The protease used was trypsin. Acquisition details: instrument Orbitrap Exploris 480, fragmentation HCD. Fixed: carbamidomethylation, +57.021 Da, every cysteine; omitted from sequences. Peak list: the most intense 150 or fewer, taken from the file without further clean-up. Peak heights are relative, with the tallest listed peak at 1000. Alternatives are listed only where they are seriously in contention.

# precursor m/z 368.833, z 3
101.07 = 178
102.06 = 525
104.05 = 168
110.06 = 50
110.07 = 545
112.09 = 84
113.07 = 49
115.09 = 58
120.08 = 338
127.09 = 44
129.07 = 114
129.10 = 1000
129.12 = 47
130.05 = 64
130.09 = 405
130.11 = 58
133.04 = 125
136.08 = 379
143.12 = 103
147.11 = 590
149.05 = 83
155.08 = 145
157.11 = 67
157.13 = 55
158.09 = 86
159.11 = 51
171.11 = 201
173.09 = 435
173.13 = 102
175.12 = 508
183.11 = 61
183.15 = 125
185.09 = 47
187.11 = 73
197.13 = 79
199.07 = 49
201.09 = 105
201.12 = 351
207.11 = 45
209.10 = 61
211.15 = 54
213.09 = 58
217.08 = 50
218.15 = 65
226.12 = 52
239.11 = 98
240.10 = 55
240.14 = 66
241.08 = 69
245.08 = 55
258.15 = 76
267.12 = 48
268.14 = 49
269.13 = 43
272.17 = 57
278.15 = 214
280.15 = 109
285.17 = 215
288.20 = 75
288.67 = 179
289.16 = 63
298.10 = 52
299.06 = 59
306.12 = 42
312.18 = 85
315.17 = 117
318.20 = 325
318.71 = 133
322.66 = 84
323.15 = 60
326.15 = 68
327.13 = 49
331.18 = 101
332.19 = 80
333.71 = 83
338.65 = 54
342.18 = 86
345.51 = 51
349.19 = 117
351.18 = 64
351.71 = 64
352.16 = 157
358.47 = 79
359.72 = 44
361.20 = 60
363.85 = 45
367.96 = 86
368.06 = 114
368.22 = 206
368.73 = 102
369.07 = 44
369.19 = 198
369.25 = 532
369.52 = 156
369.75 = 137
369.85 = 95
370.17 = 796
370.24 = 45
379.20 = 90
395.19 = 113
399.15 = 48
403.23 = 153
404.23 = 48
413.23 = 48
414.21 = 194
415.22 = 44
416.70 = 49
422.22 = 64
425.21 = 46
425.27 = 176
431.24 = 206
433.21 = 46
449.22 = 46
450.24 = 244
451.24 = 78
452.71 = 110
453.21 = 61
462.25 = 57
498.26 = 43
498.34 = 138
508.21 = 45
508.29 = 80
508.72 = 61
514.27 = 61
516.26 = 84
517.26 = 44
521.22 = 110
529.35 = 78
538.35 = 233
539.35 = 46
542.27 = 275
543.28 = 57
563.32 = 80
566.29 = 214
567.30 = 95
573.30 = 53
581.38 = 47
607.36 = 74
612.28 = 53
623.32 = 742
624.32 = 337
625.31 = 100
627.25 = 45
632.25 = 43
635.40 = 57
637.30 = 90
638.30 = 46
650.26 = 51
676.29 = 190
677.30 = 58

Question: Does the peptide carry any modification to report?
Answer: None.

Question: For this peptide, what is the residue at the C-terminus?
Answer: Lysine (K).

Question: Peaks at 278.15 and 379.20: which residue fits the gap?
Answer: Gap of 101.05 observed, consistent with residue mass 101.05 for threonine (T).

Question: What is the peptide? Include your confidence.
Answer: AEDLCHTMK (prob. 0.99)

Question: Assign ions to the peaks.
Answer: E immonium at 102.06; M immonium at 104.05; H immonium at 110.07; y1-H2O at 129.10; y1-NH3 at 130.09; C(cam) immonium at 133.04; y1 at 147.11; a2 at 173.09; b2 at 201.09; y2 at 278.15; y5²⁺ at 338.65; y3 at 379.20; y6²⁺ at 395.19; internal-CHT at 399.15; y7²⁺ at 452.71; y7²⁺ isotope at 453.21; y4-H2O at 498.26; y4 at 516.26; y5 at 676.29
Likely also present: RQQQLTAMK [z=3] - b2 at 285.17; y3 at 349.19; b3 at 413.23; y4 at 450.24; y5 at 563.32